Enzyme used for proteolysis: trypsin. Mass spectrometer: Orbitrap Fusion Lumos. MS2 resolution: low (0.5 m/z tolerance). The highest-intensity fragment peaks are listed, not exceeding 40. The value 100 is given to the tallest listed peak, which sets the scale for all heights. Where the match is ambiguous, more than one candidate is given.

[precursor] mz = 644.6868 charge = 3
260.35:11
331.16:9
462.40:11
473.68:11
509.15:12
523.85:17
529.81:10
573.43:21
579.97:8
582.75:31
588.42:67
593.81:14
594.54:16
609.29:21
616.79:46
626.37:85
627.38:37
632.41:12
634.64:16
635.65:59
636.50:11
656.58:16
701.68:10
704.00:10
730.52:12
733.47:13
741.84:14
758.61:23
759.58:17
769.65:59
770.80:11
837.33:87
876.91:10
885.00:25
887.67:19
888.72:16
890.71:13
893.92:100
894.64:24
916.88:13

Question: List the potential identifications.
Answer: RASLDLIFEEGLDNVIK 0.99

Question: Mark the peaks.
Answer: b16²⁺ 893.92, b15²⁺ 837.33, y5 588.42, b7 769.65, b11²⁺ 616.79, y10²⁺ 582.75, y7 758.61, y8 887.67, b6 656.58, b13²⁺ 730.52, y9²⁺ 509.15, y2 260.35, b7 iso1 770.80, y6 701.68

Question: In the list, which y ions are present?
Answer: y2, y5, y6, y7, y8, y9 and y10.

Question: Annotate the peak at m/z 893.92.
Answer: The signal at m/z 893.92 is annotated b16²⁺: the first 16 residues (RASLDLIFEEGLDNVI), charge 2+.

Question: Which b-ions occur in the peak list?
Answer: b6, b7, b11, b13, b15 and b16.

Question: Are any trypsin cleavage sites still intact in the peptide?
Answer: Count: 1. Location: after R1.